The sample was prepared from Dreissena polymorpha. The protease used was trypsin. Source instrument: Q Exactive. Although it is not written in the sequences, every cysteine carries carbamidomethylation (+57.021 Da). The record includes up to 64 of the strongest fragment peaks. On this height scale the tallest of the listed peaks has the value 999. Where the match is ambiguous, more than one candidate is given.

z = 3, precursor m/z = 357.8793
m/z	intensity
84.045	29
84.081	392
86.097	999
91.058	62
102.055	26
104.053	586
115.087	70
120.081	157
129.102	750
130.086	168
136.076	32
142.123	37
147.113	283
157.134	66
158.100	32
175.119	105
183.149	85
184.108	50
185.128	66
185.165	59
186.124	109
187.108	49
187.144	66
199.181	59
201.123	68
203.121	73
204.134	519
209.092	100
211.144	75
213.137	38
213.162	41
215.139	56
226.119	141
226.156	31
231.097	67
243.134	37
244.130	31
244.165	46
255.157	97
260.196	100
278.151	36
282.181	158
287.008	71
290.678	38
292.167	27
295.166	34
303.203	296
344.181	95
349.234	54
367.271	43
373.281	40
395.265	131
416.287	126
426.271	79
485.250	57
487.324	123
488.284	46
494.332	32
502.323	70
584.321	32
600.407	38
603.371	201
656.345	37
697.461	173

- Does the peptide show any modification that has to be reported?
  No, none to report.

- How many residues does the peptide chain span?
  Length: 10 residues.

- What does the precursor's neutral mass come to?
  The expression (m/z − 1.00728) × 3 evaluates to 1070.616 Da.

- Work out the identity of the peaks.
  m/z 147.113: y1 +K
m/z 204.134: y2 +G
m/z 303.203: y3 +V
m/z 416.287: y4 +L
m/z 487.324: y5 +A
m/z 244.165: y5^2
m/z 600.407: y6 +L
m/z 697.461: y7 +P
m/z 349.234: y7^2
m/z 656.345: b6
m/z 129.102: y1-H2O
m/z 130.086: y1-NH3
m/z 186.124: y2-H2O
m/z 187.108: y2-NH3
m/z 157.134: int LA-CO
m/z 183.149: int PL-CO
m/z 185.128: int LA
m/z 211.144: int PL
m/z 226.156: int KP
m/z 244.130: int DK
m/z 282.181: int PLA
m/z 395.265: int PLAL
m/z 494.332: int PLALV
m/z 84.081: imm(K-NH3)
m/z 86.097: imm(L/I)
m/z 104.053: imm(M)

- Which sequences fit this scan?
  MDKPLALVGK (firm)

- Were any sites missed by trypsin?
  There are none.

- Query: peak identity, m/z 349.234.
  That peak, m/z 349.234, is y7^2: the last 7 residues (PLALVGK), charge 2+.

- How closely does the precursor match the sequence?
  The m/z calculates to 357.8792, so the error is +0.3 ppm.

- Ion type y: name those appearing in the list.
  y1, y2, y3, y4, y5, y6 and y7.